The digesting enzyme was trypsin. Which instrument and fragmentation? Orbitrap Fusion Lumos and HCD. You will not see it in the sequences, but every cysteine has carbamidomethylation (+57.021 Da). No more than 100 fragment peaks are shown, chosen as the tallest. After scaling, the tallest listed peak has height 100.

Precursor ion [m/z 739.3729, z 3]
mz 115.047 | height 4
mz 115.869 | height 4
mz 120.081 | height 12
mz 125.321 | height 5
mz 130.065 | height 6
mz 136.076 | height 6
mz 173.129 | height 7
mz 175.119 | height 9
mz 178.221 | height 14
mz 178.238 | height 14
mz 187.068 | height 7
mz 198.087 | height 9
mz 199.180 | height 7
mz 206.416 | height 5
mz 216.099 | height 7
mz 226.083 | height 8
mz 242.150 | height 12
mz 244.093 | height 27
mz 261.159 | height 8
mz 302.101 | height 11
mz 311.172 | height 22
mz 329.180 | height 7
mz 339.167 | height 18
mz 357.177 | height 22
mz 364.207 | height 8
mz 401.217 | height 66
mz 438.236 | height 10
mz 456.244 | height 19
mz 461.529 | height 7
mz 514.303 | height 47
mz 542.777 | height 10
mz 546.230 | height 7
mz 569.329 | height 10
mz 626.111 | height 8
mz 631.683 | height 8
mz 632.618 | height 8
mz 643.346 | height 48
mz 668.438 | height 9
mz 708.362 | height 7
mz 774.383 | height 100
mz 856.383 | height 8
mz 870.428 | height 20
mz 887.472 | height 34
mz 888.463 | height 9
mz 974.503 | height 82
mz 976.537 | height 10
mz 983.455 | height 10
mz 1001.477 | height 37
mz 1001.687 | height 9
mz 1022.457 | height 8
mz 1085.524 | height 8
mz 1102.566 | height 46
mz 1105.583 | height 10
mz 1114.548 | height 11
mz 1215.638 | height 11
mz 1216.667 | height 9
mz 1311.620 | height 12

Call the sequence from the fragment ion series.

The precursor is at m/z 739.3729, its charge is 3+, and its neutral mass is 2215.097 Da.

Reading the y ions from the C-terminus, with water plus a proton (19.018) as the start:
y1 175.119: +156.101 = R
y3 401.217: +226.098 = a gap, perhaps E + P
y4 514.303: +113.086 = L/I
y5 643.346: +129.043 = E
y6 774.383: +131.037 = M
y7 887.472: +113.089 = L/I
y8 974.503: +87.031 = S
y9 1102.566: +128.063 = Q
y10 1215.638: +113.072 = L/I
Remainder from the last y ion to MH+: 1000.47 = unidentified residues

The b-ion series, read from the N-terminus, with a start of 1.007 (one proton):
b2 244.093: +243.086 = a gap, perhaps D + Q, or E + N, or G + W
b3 357.177: +113.084 = L/I
b4 456.244: +99.067 = V
b5 569.329: +113.085 = L/I
b 870.428: +301.099 = a gap, perhaps D + W
b 1001.477: +131.049 = M
b 1114.548: +113.071 = L/I

Together the steps give {243.086}LVL{301.099}MLQSLMEL{226.098}R, with each open stretch written as its mass. L = Leu or Ile.

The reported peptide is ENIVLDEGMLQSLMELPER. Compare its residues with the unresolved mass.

243.086 = EN (calculated 243.086)
301.099 = DEG (calculated 301.091)
226.098 = PE (calculated 226.095)
The peptide's calculated mass is 2215.086 Da.

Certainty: very high
Peak labels: {"y1": 175.12, "a2": 216.10, "b2-H2O": 226.08, "LQ internal": 242.15, "b2": 244.09, "DEG internal": 302.10, "a3": 329.18, "b3-H2O": 339.17, "b3": 357.18, "y3": 401.22, "b4-H2O": 438.24, "b4": 456.24, "y4": 514.30, "y9-H2O^2": 542.78, "b5": 569.33, "y5": 643.35, "y6": 774.38, "b8": 870.43, "y7": 887.47, "y8": 974.50, "b9-H2O": 983.46, "b9": 1001.48, "y9-NH3": 1085.52, "y9": 1102.57, "b10": 1114.55, "y10": 1215.64, "b12-H2O": 1311.62}